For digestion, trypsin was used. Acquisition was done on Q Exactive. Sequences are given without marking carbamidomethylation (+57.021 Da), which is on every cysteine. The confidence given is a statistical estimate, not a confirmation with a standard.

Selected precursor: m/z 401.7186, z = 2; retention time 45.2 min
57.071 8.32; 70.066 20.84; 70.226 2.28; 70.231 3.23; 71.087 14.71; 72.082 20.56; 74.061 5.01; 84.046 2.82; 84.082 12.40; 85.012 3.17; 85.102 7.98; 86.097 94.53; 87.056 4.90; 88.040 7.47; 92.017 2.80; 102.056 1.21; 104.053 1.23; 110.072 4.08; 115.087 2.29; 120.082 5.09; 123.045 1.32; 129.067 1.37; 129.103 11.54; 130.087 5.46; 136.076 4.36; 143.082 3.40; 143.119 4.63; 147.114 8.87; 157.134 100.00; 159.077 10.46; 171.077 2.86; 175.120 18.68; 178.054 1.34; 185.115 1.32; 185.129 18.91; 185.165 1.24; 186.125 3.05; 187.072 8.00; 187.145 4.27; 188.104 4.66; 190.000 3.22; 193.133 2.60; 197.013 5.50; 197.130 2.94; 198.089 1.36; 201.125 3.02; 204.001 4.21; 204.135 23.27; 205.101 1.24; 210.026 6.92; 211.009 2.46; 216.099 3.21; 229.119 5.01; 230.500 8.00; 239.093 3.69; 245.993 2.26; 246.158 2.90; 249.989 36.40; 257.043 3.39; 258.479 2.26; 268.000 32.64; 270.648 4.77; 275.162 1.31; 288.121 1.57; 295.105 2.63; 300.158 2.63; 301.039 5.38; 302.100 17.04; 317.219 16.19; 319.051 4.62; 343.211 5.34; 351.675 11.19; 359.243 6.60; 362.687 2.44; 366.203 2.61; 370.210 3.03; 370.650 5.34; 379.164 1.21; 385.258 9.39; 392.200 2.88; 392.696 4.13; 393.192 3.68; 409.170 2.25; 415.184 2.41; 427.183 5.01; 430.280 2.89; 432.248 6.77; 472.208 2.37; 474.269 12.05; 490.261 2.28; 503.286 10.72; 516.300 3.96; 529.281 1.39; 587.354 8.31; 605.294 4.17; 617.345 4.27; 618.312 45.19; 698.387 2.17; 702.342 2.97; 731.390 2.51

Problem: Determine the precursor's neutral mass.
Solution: 801.423 Da, obtained as 2 × (m/z − 1.00728).

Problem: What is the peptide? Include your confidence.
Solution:
  ALDADLGK, 99%

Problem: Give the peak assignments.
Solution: 147.11 (y1) | 204.14 (y2) | 317.22 (y3) | 432.25 (y4) | 503.29 (y5) | 618.31 (y6) | 731.39 (y7) | 366.20 (y7^2) | 185.13 (b2) | 300.16 (b3) | 129.10 (y1-H2O) | 130.09 (y1-NH3) | 186.13 (y2-H2O) | 157.13 (a2) | 159.08 (int DA-CO) | 187.07 (int DA) | 201.13 (int LD-CO) | 229.12 (int LD) | 302.10 (int DAD) | 415.18 (int LDAD) | 84.08 (imm K-NH3) | 86.10 (imm L/I) | 88.04 (imm D)

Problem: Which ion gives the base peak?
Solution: Assignment for m/z 157.134: a2, i.e. the first 2 residues (AL), charge 1+, minus CO.